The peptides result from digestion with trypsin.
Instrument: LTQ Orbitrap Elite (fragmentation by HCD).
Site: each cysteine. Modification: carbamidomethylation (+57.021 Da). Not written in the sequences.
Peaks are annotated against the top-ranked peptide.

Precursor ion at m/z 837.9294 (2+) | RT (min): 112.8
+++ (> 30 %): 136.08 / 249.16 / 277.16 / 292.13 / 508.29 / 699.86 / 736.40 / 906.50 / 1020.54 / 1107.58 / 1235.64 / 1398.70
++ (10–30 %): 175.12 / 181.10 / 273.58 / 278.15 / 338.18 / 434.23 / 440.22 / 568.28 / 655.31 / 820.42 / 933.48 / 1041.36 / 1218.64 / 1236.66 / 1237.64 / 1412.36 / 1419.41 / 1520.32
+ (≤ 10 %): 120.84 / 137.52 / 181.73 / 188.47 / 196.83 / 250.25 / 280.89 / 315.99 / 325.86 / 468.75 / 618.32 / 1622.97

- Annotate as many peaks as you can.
  175.12 is y1 +R, 338.18 is y2 +Y, 508.29 is y4 +GL, 736.40 is y5 +K[Succinyl], 906.50 is y7 +GL, 1020.54 is y8 +N, 1107.58 is y9 +S, 1235.64 is y10 +Q, 618.32 is y10++, 1398.70 is y11 +Y, 699.86 is y11++, 277.16 is b2 +YI, 440.22 is b3 +Y, 568.28 is b4 +Q, 655.31 is b5 +S, 249.16 is a2, 292.13 is YQ internal, 136.08 is imm(Y)

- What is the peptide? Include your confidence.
  YIYQSNGLK[Succinyl]GLYR
Match confidence: 99%

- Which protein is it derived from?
  Citrate/oxoglutarate carrier protein (YHM2, Q04013), residues 263 to 275.

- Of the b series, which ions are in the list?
  b2, b3, b4 and b5.

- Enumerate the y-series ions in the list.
  y1, y2, y4, y5, y7, y8, y9, y10 and y11.